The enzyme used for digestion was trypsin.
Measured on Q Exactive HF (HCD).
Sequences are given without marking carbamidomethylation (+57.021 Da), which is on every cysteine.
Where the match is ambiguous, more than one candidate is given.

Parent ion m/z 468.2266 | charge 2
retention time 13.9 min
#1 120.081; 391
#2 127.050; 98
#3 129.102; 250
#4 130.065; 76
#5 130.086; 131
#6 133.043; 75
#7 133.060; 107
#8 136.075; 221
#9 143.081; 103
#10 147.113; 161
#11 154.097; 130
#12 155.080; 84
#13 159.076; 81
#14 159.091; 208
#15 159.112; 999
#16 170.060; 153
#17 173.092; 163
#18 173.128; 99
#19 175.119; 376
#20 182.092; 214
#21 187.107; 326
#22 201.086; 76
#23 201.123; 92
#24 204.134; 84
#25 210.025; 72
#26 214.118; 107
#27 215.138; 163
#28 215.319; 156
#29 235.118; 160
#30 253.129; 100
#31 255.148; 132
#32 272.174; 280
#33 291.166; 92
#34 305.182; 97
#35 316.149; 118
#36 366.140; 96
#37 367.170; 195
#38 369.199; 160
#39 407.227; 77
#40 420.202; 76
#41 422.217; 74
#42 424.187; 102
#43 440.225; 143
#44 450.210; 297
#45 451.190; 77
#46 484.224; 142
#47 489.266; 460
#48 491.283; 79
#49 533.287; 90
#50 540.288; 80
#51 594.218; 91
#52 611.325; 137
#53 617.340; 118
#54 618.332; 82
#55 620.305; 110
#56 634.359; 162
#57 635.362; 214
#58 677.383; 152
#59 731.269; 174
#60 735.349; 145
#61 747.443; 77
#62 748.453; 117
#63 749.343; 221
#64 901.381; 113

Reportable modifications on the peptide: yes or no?
None to report.

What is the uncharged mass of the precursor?
It is 934.439 Da, since (m/z − 1.00728) × 2 gives that value.

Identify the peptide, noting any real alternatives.
- SVEMPSTGK [90%]

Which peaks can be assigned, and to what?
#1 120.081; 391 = ?
#2 127.050; 98 = ?
#3 129.102; 250 = y1-H2O
#4 130.065; 76 = ?
#5 130.086; 131 = y1-NH3
#6 133.043; 75 = ?
#7 133.060; 107 = ?
#8 136.075; 221 = ?
#9 143.081; 103 = ?
#10 147.113; 161 = y1
#11 154.097; 130 = ?
#12 155.080; 84 = ?
#13 159.076; 81 = ?
#14 159.091; 208 = ?
#15 159.112; 999 = a2
#16 170.060; 153 = ?
#17 173.092; 163 = ?
#18 173.128; 99 = ?
#19 175.119; 376 = ?
#20 182.092; 214 = ?
#21 187.107; 326 = b2
#22 201.086; 76 = ?
#23 201.123; 92 = ?
#24 204.134; 84 = y2
#25 210.025; 72 = ?
#26 214.118; 107 = ?
#27 215.138; 163 = ?
#28 215.319; 156 = ?
#29 235.118; 160 = ?
#30 253.129; 100 = ?
#31 255.148; 132 = ?
#32 272.174; 280 = ?
#33 291.166; 92 = ?
#34 305.182; 97 = y3
#35 316.149; 118 = b3
#36 366.140; 96 = ?
#37 367.170; 195 = ?
#38 369.199; 160 = ?
#39 407.227; 77 = ?
#40 420.202; 76 = ?
#41 422.217; 74 = ?
#42 424.187; 102 = ?
#43 440.225; 143 = ?
#44 450.210; 297 = ?
#45 451.190; 77 = ?
#46 484.224; 142 = ?
#47 489.266; 460 = y5
#48 491.283; 79 = ?
#49 533.287; 90 = ?
#50 540.288; 80 = ?
#51 594.218; 91 = ?
#52 611.325; 137 = ?
#53 617.340; 118 = ?
#54 618.332; 82 = ?
#55 620.305; 110 = y6
#56 634.359; 162 = ?
#57 635.362; 214 = ?
#58 677.383; 152 = ?
#59 731.269; 174 = ?
#60 735.349; 145 = ?
#61 747.443; 77 = ?
#62 748.453; 117 = ?
#63 749.343; 221 = y7
#64 901.381; 113 = ?

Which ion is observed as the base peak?
m/z 159.112 represents a2, namely the first 2 residues (SV), charge 1+, minus CO.

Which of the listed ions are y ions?
y1, y2, y3, y5, y6 and y7.